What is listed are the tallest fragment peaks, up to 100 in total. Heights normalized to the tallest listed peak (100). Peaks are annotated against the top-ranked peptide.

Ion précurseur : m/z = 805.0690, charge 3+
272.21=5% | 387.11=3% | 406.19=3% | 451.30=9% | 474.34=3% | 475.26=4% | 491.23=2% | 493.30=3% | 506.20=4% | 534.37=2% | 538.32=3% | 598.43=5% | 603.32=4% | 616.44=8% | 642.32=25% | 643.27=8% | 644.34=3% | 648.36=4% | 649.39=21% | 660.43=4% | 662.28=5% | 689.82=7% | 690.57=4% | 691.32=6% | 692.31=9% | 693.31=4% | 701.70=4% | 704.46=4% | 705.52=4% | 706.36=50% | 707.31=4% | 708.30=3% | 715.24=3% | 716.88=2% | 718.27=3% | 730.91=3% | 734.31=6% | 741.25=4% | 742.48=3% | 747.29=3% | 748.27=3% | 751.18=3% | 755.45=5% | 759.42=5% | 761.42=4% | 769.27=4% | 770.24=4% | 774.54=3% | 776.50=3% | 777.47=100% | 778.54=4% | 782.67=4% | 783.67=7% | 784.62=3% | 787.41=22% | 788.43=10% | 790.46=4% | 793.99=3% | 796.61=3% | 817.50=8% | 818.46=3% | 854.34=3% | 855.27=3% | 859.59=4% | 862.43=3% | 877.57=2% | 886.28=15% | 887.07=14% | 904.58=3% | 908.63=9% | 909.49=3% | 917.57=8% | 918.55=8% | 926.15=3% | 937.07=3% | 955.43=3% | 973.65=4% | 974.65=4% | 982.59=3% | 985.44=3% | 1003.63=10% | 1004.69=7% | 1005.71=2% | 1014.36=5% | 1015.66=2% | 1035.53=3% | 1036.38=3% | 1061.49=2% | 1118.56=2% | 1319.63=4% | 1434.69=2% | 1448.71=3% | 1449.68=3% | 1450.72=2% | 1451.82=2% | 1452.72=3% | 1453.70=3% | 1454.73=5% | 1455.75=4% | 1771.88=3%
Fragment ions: y2 +PR at 272.21, y3 +D at 387.11, y4 +S at 474.34, y6 +PA at 642.32, y9 +DDY at 1035.53, y11^2 +LM(ox) at 648.36, y13^2 +VD at 755.45, b2 +(tmtpro)-AV at 475.26, b4 +TQ at 704.46, b5 +I at 817.50, b6 +S at 904.58, b7 +V at 1003.63, b8 +D at 1118.56, b13 at 1771.88, y7-H2O at 787.41, b13^2 or b6-H2O at 886.28, y6 13C at 643.27, y7-H2O 13C at 788.43, b5 13C at 818.46, b7 13C at 1004.69
Candidate: (tmtpro)-AVTQISVDLM(ox)DDYPASDPR (confidence 0.99)
Mods: a TMTpro tag on the N-terminus and oxidation on M10
Chemical formula: C97[13C]7H166N24[15N]2O37S
Monoisotopic mass: 2412.1803 Da
Precursor error: +2.0 ppm
Matched intensity: 24%
Neutral mass: 2412.185 Da
Order taken from the database: A1-V2, T3-Q4, L9-M10, D11-Y13, P14-A15, P18-R19

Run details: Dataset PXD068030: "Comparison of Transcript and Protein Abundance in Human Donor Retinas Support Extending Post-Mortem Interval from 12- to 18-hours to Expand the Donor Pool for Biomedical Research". Organism(s): Homo sapiens. Conditions of this sample: material: retina (macular punch inferior to fovea); mixed in multiplex: post-mortem interval 12 h and 18 h, 7 donors; fraction: high pH fraction 20% acetonitrile. Protease used: trypsin. Instrument: Orbitrap Eclipse (fragmentation by CID). Fragment m/z values are accurate only to about 0.5.